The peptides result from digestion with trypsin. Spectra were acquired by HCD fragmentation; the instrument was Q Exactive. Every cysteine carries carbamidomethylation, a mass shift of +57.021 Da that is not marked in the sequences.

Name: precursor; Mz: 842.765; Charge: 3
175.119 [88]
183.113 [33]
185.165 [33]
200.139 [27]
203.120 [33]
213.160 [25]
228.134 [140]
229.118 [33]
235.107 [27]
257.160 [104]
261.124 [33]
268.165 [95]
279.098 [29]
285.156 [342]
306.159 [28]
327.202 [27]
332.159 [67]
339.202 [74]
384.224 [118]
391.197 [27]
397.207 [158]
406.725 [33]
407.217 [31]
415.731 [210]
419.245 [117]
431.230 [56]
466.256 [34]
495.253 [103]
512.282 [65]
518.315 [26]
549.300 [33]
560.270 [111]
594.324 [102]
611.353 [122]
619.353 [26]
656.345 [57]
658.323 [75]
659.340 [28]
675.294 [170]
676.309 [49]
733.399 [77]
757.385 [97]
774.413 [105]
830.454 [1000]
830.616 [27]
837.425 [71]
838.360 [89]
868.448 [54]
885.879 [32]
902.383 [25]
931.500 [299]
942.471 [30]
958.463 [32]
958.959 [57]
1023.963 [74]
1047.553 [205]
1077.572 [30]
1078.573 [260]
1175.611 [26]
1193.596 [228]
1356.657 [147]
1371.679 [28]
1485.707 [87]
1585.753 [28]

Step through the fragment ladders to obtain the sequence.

Precursor record: m/z 842.765 | charge 3+ | neutral mass 2525.273 Da.

y-ion series, C-terminus onward, starting at 19.018 (water plus a proton):
y1 175.119: +156.101 = R
y2 306.159: +131.040 = M
y3 419.245: +113.086 = L/I
y4 518.315: +99.070 = V
y5 619.353: +101.038 = T
y6 733.399: +114.046 = N
y7 830.454: +97.055 = P
y8 931.500: +101.046 = T
y9 1078.573: +147.073 = F
y10 1193.596: +115.023 = D
y11 1356.657: +163.061 = Y
y12 1485.707: +129.050 = E
Whole peptide (MH+) minus the last y ion: 1040.57 = an unassigned stretch

b ladder, starting at 1.007 for a proton, read from the N-terminus:
b ion 285.156: +284.149 = a mass that would fit Q + R
b ion 384.224: +99.068 = V
b ion 512.282: +128.058 = Q
b ion 611.353: +99.071 = V
b ion 774.413: +163.060 = Y

Between the cleavages of b 774.413 and y 1485.707, by the precursor mass: 267.17 = an unassigned stretch

The steps fix [gap 284.149]VQVY[gap 267.17]EYDFTPNTVLMR, where a mass stands for residues that they leave open. L is written for L/I.

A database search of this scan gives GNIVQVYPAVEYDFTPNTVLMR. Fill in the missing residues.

- GNI: calculated 284.148, observed 284.149
- PAV: calculated 267.158, observed 267.17
Total: 2525.262 Da calculated, 2525.273 Da from the precursor.

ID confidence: very high
Matched peaks:
mz,ion
175.119,y1 +R
306.159,y2 +M
419.245,y3 +L
518.315,y4 +V
619.353,y5 +T
733.399,y6 +N
830.454,y7 +P
415.731,y7(2+)
931.500,y8 +T
466.256,y8(2+)
1078.573,y9 +F
1193.596,y10 +D
1356.657,y11 +Y
1485.707,y12 +E
958.463,y16(2+)
285.156,b3 +GNI
384.224,b4 +V
512.282,b5 +Q
611.353,b6 +V
774.413,b7 +Y
406.725,y7-H2O(2+)
407.217,y7-NH3(2+)
495.253,b5-NH3
594.324,b6-NH3
757.385,b7-NH3
257.160,a3
185.165,internal IV-CO
200.139,internal NI-CO
213.160,internal IV
228.134,internal NI
229.118,internal VE
261.124,internal YP
268.165,internal PAV
279.098,internal YD
327.202,internal NIV
332.159,internal YPA
391.197,internal QVY
397.207,internal PAVE
431.230,internal VYPA
560.270,internal PAVEY
656.345,internal PNTVLM
675.294,internal PAVEYD
958.959,y16(2+) iso1